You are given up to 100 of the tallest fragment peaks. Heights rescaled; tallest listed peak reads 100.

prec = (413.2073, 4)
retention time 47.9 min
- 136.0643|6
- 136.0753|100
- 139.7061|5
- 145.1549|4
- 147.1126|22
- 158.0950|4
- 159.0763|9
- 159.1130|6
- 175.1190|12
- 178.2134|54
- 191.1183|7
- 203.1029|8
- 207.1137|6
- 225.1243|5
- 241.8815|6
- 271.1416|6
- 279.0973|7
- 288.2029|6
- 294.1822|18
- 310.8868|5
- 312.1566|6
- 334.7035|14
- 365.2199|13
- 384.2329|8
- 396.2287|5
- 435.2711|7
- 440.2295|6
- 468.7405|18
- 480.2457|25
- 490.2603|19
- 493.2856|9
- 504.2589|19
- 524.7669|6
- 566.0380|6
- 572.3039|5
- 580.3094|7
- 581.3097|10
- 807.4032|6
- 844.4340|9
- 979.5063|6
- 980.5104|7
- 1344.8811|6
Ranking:
1) YK(gg)RPGYGAYDAFK - 99%
Elemental formula: C77H108N20O21 | Error: +0.2 ppm | Intensity explained: 45% | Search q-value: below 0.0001 | From protein: Eukaryotic translation initiation factor 2 subunit 1 (EIF2S1, P05198) | Position in protein: 142-154 | Measured neutral mass: 1648.800 Da
Ions assigned: Imm-Y = 136.0753, y1 = 147.1126, int YD = 279.0973, y2 = 294.1822, y3 = 365.2199, b6(2+) = 440.2295, b7(2+) = 468.7405, y4 = 480.2457, b8(2+) = 504.2589

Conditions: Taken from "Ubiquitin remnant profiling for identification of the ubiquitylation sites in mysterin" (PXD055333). Sample: Homo sapiens. Sample details: strain: HEK293T; material: cells; genotype: mysterin wild type overexpression; extract: K-ε-GG ubiquitin remnant peptide enrichment. Enzyme: trypsin. Recorded with HCD fragmentation (instrument: Orbitrap Fusion Lumos).